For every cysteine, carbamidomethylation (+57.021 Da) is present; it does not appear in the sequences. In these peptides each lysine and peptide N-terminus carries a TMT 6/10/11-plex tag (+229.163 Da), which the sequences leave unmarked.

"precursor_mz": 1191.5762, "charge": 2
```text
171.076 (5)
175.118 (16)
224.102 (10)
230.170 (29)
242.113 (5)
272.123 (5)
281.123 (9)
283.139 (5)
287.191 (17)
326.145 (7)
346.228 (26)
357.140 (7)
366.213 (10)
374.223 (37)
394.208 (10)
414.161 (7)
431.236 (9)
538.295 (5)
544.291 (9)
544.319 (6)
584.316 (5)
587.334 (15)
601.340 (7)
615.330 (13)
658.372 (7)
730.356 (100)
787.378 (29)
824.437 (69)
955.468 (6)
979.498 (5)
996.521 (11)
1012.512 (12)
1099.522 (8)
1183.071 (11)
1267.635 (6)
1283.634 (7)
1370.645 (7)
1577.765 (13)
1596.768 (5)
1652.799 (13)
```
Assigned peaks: 171.076 internal-P[Oxidation]G, 175.118 y1, 230.170 cleaved tag, 242.113 internal-P[Oxidation]Q, 272.123 internal-P[Oxidation]GT, 283.139 internal-GPAG, 287.191 b1, 346.228 a2, 357.140 internal-P[Oxidation]GAD, 374.223 b2, 414.161 internal-P[Oxidation]GADG, 431.236 y4, 544.291 b4, 544.319 y5, 584.316 y6-NH3, 587.334 a5, 601.340 y6, 615.330 b5, 730.356 b6, 787.378 b7, 955.468 b9, 1012.512 y10, 1099.522 b11, 1183.071 precursor-NH3++, 1283.634 y13, 1370.645 b14, 1577.765 y17-H2O, 1652.799 y18
Peptide: GSP[Oxidation]GADGPAGSP[Oxidation]GTP[Oxidation]GP[Oxidation]QGIAGQR
P(correct): 75%
Observed mass: 2381.138 Da

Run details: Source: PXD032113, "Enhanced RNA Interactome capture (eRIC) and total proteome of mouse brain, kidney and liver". Organism: Mus musculus. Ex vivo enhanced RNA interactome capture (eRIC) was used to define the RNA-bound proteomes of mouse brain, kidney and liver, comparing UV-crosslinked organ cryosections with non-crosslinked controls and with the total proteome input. Sample details: strain: C57BL/6J; genotype: wild type. The peptides come from proteins digested with trypsin. MS/MS acquired on Orbitrap Fusion Lumos.